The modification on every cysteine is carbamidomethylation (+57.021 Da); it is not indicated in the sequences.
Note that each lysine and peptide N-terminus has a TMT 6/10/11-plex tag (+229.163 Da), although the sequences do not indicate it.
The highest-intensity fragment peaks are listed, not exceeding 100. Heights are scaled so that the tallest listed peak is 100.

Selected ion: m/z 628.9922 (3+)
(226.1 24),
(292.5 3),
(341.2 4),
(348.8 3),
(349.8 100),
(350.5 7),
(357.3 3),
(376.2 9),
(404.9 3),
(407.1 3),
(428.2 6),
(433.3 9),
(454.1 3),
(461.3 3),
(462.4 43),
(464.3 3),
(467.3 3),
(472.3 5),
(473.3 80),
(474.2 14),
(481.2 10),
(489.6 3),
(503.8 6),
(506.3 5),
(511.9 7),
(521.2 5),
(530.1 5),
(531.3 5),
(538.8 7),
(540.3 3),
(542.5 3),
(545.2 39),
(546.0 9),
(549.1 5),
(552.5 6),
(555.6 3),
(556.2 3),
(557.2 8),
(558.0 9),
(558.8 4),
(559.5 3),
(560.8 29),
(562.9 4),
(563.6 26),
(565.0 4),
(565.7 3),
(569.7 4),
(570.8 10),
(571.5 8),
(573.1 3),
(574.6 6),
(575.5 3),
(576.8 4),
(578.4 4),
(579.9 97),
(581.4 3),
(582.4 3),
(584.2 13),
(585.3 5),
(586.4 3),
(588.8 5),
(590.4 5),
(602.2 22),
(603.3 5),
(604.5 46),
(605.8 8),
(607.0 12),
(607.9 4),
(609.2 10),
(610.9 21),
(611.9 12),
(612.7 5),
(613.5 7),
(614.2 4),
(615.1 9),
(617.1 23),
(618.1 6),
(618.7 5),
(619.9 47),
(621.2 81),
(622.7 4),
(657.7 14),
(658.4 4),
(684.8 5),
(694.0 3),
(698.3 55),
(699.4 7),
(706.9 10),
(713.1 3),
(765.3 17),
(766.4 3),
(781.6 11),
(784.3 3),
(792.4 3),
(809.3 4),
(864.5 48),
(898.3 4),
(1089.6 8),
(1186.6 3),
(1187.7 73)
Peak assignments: 376.2 y1 +K, 473.3 y2 +P, 698.3 y4 +PQ, 349.8 y4++, 462.4 y6++ +PQ, 464.3 b2 +AY, 781.6 b5 +GPY, 1187.7 b8 +T(ph)PQ, 864.5 b6-H3PO4, 481.2 b7-H3PO4++, 1089.6 b8-H3PO4, 545.2 b8-H3PO4++, 1186.6 b9-H3PO4, 706.9 b10++ or b11-H3PO4++, 474.2 y2 isotope, 699.4 y4 isotope
Best match: AYGPYT(ph)PQPQPK (85%)
Mods: phosphorylation on T6
Molecular formula: C79[13C]8H132N17[15N]2O25P
Calculated monoisotopic mass: 1883.9588 Da
Matched intensity: 39%
Source protein: Forkhead box protein C1 (FOXC1, Q12948)
Location: 63-74
Protein's organism: Homo sapiens
Neutral mass: 1883.955 Da
Order not fixed by the main ion series: A1-Y2, G3-Y5, P7-Q8, P9-Q10

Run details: The sample originates from Homo sapiens. Sample details: strain: HEK293T; material: cells; extract: phosphopeptide enrichment (Fe-NTA); fraction: 5. The proteins underwent trypsin digestion. The measurements used Orbitrap Fusion Lumos as the mass spectrometer and CID for fragmentation. Fragment masses are of low resolution, good to about 0.5 m/z.